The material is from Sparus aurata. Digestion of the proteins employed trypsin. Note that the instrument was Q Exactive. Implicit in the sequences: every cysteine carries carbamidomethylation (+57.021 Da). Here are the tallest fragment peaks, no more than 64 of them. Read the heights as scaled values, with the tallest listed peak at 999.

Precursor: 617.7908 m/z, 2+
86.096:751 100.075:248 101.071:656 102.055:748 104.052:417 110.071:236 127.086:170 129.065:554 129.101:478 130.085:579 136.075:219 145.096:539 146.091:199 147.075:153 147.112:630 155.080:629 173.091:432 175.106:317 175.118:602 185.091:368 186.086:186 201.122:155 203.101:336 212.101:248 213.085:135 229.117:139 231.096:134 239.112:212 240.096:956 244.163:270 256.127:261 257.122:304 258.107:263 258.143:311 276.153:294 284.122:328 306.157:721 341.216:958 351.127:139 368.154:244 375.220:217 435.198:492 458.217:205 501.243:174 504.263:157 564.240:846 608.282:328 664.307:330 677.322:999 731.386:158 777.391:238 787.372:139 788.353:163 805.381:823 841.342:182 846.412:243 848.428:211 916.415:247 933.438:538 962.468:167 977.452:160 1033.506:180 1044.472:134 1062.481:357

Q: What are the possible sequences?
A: ATEQQLEEMR - 99%

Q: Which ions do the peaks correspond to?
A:
86.10 → imm. L/I
101.07 → imm. Q
102.06 → imm. E
104.05 → imm. M
145.10 → a2
155.08 → b2-H2O
173.09 → b2
175.12 → y1
203.10 → internal TE-CO
213.09 → internal TE-H2O
231.10 → internal TE
240.10 → internal EQ-H2O
257.12 → internal QQ
258.11 → internal EQ
284.12 → b3-H2O
306.16 → y2
435.20 → y3
458.22 → y7-H2O 2+
564.24 → y4
677.32 → y5
787.37 → y6-H2O
788.35 → y6-NH3
805.38 → y6
916.42 → y7-NH3
933.44 → y7
1044.47 → y8-H2O
1062.48 → y8

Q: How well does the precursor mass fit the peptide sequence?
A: The calculated m/z comes out at 617.7903, for an error of +0.9 ppm.